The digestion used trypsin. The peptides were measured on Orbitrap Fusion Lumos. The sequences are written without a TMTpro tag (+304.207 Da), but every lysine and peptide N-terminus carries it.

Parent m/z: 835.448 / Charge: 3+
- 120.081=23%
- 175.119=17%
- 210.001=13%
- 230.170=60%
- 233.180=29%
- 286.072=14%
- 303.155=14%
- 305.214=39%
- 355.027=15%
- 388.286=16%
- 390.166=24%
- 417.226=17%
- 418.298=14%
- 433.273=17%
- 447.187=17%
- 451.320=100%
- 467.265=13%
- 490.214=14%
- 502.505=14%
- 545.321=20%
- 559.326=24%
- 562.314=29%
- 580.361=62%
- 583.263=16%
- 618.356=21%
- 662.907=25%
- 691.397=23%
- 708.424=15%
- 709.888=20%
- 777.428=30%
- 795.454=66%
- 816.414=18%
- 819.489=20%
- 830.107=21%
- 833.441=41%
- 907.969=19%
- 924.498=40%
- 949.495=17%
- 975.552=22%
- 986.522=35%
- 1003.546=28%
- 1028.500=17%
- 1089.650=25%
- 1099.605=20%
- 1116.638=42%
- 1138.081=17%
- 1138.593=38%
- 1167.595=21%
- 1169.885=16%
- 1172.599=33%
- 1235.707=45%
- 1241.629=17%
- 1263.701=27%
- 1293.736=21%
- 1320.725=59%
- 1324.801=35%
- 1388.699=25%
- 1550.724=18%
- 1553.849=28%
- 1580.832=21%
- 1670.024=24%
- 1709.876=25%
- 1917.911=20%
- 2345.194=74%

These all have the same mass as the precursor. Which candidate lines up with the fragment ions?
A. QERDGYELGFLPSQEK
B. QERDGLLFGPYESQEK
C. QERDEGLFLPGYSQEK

Select B (QERDGLLFGPYESQEK). Count the b and y ions that match: 9 for A, 17 for B and 9 for C.

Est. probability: 0.99
Peaks accounted for:
120.08 Imm-F
305.21 whole tag
390.17 internal PYE
417.23 b4^2
433.27 b1
447.19 internal GPYE
451.32 y1
562.31 b2
580.36 y2
691.40 y3-17
708.42 y3
795.45 y4
816.41 b4-17
833.44 b4
924.50 y5
975.55 a6
986.52 b6-17
1003.55 b6
1099.61 b7-17
1116.64 b7
1167.60 y7-17
1235.71 a8
1241.63 y8
1263.70 b8
1320.73 b9
1388.70 y9
1580.83 b11
1709.88 b12